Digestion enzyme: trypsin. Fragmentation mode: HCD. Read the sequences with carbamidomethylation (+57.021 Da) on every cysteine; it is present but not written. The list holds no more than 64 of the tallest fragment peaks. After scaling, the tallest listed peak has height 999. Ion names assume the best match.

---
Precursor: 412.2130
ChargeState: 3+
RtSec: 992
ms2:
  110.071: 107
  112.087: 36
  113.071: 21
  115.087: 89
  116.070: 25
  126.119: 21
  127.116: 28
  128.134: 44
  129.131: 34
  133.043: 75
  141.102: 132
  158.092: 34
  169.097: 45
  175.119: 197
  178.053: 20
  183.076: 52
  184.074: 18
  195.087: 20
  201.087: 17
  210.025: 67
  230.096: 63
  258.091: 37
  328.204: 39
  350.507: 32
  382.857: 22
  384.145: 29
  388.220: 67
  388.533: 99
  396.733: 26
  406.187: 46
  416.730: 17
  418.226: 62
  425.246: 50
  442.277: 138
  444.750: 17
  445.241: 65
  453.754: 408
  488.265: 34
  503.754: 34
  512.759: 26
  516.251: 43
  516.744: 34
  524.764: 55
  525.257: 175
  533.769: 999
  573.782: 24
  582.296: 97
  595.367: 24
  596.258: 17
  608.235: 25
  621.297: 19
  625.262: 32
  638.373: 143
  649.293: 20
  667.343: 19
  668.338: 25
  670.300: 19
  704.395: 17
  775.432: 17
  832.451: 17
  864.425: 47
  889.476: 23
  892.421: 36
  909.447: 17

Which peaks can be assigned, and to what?
175.119 [y1 +R], 442.277 [y4 +PGI], 328.204 [y6^2 +GR], 396.733 [y7^2 +H], 425.246 [y8^2 +G], 453.754 [y9^2 +G], 533.769 [y10^2 +C], 582.296 [y11^2 +P], 388.533 [y11^3], 169.097 [b2 +AP], 158.092 [y1-NH3], 638.373 [y6-NH3], 775.432 [y7-NH3], 388.220 [y7-NH3^2], 832.451 [y8-NH3], 416.730 [y8-NH3^2], 889.476 [y9-NH3], 445.241 [y9-NH3^2], 525.257 [y10-NH3^2], 573.782 [y11-NH3^2], 141.102 [a2], 195.087 [int(GH)], 230.096 [int(PC-CO)], 258.091 [int(PC)], 110.071 [immonium H], 112.087 [immonium R-NH3], 133.043 [immonium C(cam)]

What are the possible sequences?
APCGGHGRPGIR
Match probability: 0.99
Lower-ranked matches: none